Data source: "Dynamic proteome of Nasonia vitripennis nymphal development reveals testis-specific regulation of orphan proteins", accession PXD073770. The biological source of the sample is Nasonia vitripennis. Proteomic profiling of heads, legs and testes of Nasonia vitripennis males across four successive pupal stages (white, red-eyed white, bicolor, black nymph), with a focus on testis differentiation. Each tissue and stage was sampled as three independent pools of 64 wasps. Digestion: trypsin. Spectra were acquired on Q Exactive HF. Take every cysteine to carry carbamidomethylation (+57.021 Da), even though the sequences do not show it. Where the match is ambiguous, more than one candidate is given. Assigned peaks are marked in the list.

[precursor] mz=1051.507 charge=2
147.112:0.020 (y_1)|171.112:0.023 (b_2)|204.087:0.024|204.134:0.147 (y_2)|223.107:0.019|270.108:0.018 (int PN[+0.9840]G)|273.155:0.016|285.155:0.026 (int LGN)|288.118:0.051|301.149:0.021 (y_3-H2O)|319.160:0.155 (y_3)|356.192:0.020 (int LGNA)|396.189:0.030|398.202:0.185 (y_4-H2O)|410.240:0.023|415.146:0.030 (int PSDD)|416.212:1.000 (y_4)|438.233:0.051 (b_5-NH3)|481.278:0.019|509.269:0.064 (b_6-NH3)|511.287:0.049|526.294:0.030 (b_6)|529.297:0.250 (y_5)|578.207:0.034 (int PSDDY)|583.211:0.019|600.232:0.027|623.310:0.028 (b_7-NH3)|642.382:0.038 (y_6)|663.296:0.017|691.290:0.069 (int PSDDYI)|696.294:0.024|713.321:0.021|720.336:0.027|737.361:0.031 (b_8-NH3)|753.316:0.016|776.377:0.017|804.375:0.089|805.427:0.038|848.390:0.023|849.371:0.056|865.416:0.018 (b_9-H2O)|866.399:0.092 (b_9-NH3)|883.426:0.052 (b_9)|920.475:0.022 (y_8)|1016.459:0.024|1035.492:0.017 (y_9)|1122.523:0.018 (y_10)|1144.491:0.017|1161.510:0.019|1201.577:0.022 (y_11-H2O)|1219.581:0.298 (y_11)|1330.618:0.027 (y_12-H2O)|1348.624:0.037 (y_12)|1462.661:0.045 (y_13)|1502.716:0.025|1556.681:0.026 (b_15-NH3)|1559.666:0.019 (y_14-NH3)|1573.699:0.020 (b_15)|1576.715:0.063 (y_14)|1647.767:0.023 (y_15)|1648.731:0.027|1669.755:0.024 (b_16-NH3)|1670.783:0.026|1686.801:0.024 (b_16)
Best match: GLLGNANNEPSDDYILPN[+0.9840]GK (0.99)
Modified residues: deamidation on N18
Matched intensity: 81%
Bonds covered: 15 of 19
Source protein: Apolipophorins (100120378, A0A7M7G5E8)
Species: Nasonia vitripennis
Stretches of unproven order: G1-L2, L3-N5, D13-Y14